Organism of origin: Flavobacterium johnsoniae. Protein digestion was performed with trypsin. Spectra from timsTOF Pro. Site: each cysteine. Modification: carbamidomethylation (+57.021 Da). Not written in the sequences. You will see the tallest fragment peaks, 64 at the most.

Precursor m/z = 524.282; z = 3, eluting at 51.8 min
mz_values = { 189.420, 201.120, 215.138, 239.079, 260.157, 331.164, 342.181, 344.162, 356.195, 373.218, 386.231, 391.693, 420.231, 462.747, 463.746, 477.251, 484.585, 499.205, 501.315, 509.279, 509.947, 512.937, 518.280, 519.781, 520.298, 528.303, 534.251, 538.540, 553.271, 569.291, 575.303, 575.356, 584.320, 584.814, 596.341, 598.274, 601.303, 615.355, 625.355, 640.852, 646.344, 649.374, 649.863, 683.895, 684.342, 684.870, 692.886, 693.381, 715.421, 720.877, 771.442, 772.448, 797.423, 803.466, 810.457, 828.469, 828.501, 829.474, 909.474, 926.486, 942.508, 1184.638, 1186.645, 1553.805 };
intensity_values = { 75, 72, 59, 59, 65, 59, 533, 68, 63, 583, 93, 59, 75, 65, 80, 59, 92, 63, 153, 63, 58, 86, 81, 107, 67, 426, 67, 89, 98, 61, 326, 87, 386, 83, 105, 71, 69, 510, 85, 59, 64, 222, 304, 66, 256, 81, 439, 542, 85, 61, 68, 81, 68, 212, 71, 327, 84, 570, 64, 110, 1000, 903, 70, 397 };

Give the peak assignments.
356.20 [y3-NH3]; 373.22 [y3]; 386.23 [y7++]; 462.75 [y9-H2O++]; 501.32 [y4]; 518.28 [precursor-H2O+++]; 519.78 [y10-NH3++]; 528.30 [y10++]; 584.32 [y11-NH3++]; 615.36 [y5]; 640.85 [y12-NH3++]; 649.37 [y12++]; 692.89 [y13++]; 693.38 [y13++ iso1]; 771.44 [y7]; 810.46 [y8-H2O]; 828.47 [y8]; 942.51 [y9]; 1184.64 [y11]

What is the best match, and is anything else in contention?
WSIELNGGVNKPTR
ID confidence: 99%

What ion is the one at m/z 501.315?
The peak at m/z 501.315 is y4: the last 4 residues (KPTR), charge 1+.